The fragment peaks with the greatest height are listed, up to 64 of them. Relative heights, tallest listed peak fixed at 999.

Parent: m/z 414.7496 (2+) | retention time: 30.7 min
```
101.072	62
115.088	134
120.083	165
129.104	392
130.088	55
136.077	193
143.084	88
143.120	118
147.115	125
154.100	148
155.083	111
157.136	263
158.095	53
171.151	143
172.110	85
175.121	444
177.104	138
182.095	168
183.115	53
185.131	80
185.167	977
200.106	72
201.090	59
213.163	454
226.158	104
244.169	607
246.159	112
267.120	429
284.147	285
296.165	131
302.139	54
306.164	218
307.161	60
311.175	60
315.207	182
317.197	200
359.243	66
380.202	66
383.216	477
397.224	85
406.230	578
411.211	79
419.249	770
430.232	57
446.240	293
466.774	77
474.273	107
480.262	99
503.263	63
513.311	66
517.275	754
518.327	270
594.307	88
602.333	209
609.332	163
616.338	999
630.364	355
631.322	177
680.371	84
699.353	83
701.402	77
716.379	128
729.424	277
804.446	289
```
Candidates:
1. VLVSDAPK [99%]
Formula: C37H65N9O12
Calculated mass: 827.4753 Da
Matched intensity: 31%
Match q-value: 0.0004
From protein: NAD(P)H-binding protein (KII88_00285, A0AB35FWQ4)
Protein positions: 182-189
Residues the ladder does not order: V3-S4
Peak annotations: 147.12 y1; 244.17 y2; 315.21 y3; 430.23 y4; 616.34 y6; 729.42 y7; 213.16 b2; 129.10 y1-H2O; 130.09 y1-NH3; 226.16 y2-H2O; 185.17 a2; 302.14 internal VSD
Further peaks fit a co-eluting peptide: LNGADIAR (2+, m/z 415.24): 175.12 y1; 246.16 y2; 359.24 y3; 474.27 y4; 602.33 y6; 716.38 y7

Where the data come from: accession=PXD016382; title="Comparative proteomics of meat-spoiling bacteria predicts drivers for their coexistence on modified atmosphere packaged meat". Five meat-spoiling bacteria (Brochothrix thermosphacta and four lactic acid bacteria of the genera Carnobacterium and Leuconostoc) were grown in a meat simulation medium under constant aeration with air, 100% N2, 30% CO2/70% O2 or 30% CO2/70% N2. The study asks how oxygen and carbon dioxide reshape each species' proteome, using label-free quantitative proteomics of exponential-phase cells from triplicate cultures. Digest: trypsin. Fragmentation: HCD; instrument: Q Exactive HF-X.